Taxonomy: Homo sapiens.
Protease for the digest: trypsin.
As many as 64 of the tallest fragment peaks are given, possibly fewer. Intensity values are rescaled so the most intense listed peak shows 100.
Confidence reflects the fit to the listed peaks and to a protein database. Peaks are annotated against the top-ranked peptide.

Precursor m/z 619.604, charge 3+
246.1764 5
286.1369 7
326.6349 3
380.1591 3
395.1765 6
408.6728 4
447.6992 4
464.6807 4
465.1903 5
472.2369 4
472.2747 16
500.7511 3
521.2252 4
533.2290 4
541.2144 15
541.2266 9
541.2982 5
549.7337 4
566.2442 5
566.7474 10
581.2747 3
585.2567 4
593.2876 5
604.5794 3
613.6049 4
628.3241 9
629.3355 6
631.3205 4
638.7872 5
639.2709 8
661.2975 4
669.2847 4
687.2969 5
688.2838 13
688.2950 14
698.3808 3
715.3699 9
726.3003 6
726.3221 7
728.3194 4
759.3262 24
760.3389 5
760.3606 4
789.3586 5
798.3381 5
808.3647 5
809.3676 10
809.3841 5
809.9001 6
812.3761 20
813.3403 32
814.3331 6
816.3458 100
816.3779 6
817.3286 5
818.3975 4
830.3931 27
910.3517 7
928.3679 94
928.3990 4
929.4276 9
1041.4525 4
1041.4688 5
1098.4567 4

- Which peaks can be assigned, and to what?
  b9 816.35
y8 928.37
y7 813.34
y8-H3PO4 830.39
b8 759.33
y4 472.27
b6 541.21
b7 688.28
b10 929.43
y10-NH3²⁺ 541.23
y6-H3PO4 628.32
y7-H3PO4 715.37
y5 639.27
y8-H2O 910.35
internal-GID 286.14
y6 726.30
b9-H2O 798.34
y13²⁺ 687.30
y5-H3PO4 541.30
y2 246.18
b12²⁺ 566.24
y10²⁺ 549.73
y9-H3PO4²⁺ 472.24
precursor-H2O³⁺ 613.60
y8²⁺ 464.68
y9 1041.45
y11²⁺ 585.26
y10 1098.46
b9²⁺ 408.67
y9²⁺ 521.23
b8²⁺ 380.16
y10-H3PO4²⁺ 500.75

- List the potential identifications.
  1) MHGGTGFAGIDSSS(+79.97)PEVK (secure, 98%)